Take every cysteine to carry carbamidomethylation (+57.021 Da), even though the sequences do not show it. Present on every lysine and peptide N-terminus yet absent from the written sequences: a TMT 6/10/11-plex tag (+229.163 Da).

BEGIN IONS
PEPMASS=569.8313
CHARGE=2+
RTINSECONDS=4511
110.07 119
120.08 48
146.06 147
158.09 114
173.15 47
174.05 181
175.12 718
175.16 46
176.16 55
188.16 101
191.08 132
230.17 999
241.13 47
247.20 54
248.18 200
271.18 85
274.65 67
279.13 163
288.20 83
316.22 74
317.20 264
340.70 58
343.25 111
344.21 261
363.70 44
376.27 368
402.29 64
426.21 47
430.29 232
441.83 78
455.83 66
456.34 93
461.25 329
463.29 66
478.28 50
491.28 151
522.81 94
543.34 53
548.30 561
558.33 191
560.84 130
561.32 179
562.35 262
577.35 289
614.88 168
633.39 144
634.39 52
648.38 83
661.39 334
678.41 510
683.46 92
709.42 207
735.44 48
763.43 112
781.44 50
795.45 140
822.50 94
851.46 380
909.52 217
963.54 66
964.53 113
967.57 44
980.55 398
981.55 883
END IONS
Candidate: NFGIW[Trp->Kynurenin]LR
Conf.: 0.90
PTMs: oxidation to kynurenine on W5
Formula: C51[13C]4H84N13[15N]O12
Monoisotopic mass: 1137.6498 Da
Precursor error: -1.5 ppm
Matched intensity: 41%
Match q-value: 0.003
Neutral mass: 1137.648 Da
Assigned peaks: y1 = 175.12, y2 = 288.20, y3 = 478.28, y5 = 648.38, y6 = 795.45, b1 = 344.21, b2 = 491.28, b3 = 548.30, b4 = 661.39, b5 = 851.46, y1-NH3 = 158.09, y2-NH3 = 271.18, y3-NH3 = 461.25, a1 = 316.22, a2 = 463.29, a4 = 633.39, p-NH3(2+) = 561.32, immonium F = 120.08, whole tag = 230.17

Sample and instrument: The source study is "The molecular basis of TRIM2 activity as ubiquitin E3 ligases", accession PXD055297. Organisms in this study: Homo sapiens and Mus musculus. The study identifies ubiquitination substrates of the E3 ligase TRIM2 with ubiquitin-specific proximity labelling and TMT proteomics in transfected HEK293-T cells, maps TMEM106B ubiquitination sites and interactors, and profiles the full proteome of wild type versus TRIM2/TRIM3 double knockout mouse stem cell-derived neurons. Sample conditions: method: TMT isobaric labelling, high pH reversed-phase fractionation, nanoLC-MS/MS DDA; fraction: fraction 7. Enzymatic digestion was performed using trypsin. Peptide fragmentation: HCD.